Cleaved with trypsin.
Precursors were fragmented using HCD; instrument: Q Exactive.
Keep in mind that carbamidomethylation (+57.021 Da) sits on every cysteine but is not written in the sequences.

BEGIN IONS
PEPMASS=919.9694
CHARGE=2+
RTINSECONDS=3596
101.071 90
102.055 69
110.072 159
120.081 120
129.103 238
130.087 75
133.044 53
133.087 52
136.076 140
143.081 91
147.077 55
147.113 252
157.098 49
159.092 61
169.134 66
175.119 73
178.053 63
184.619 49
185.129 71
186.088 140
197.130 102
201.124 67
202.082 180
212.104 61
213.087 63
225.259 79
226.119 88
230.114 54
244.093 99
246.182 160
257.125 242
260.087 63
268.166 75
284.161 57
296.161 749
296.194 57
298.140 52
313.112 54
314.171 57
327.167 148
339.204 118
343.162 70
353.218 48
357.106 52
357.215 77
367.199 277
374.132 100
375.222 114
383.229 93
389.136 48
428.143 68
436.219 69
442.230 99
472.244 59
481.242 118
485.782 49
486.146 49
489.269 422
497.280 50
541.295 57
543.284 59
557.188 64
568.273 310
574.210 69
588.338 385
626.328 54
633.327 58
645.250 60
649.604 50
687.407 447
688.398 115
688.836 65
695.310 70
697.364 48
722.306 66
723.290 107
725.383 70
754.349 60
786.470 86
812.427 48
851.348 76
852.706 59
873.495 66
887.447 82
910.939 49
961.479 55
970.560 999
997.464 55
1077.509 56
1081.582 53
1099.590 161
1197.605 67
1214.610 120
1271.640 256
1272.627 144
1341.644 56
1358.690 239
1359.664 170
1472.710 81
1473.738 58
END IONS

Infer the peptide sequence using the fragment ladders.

Precursor (2+) at m/z 919.9694: neutral mass 1837.924 Da.

y series, reading in from the C-terminus, initial value water plus a proton (19.018):
y1 147.113: +128.095 = K
y2 246.182: +99.069 = V
y3 375.222: +129.040 = E
y4 489.269: +114.047 = N
y5 588.338: +99.069 = V
y6 687.407: +99.069 = V
y7 786.470: +99.063 = V
y8 873.495: +87.025 = S
y9 970.560: +97.065 = P
y10 1099.590: +129.030 = E
y11 1214.610: +115.020 = D
y12 1271.640: +57.030 = G
y13 1358.690: +87.050 = S
Step from the final y ion to the whole peptide (MH+): 480.24 = a stretch of undetermined residues

In the b series, reading runs from the N-terminus and begins at a proton (1.007):
b? 296.161: +295.154 = a stretch of undetermined residues
b? 367.199: +71.038 = A
b? 481.242: +114.043 = N
b? 568.273: +87.031 = S

So far the sequence reads [gap 295.154]ANSGDEPSVVVNEVK, with masses in place of the unread parts.

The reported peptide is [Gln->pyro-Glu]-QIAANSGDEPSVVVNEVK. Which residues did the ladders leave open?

295.154 = [Gln->pyro-Glu]-QIA (calculated 295.153)
Whole peptide: calculated 1837.906 Da, measured 1837.924.

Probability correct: 99%
Fragment annotation: y1 147.11; y2 246.18; y3 375.22; y4 489.27; y5 588.34; y6 687.41; y7 786.47; y8 873.50; y9 970.56; y9++ 485.78; y10 1099.59; y11 1214.61; y12 1271.64; y13 1358.69; y14 1472.71; b3 296.16; b4 367.20; b5 481.24; b6 568.27; y1-H2O 129.10; y1-NH3 130.09; y3-H2O 357.22; y4-NH3 472.24; y10-H2O 1081.58; y10-H2O++ 541.30; y11-NH3 1197.61; y13-NH3 1341.64; b8-H2O 722.31; b8-NH3 723.29; b9-H2O 851.35; a2 197.13; a3 268.17; a4 339.20; prec-H2O++ 910.94; internal AA 143.08; internal IA 185.13; internal AN 186.09; internal NS 202.08; internal NE 244.09; internal AAN 257.13; internal SGD 260.09; internal PSV 284.16; internal VNE 343.16; internal NSGD 374.13; internal PSVV 383.23; internal VVNE 442.23; imm Q 101.07; imm E 102.06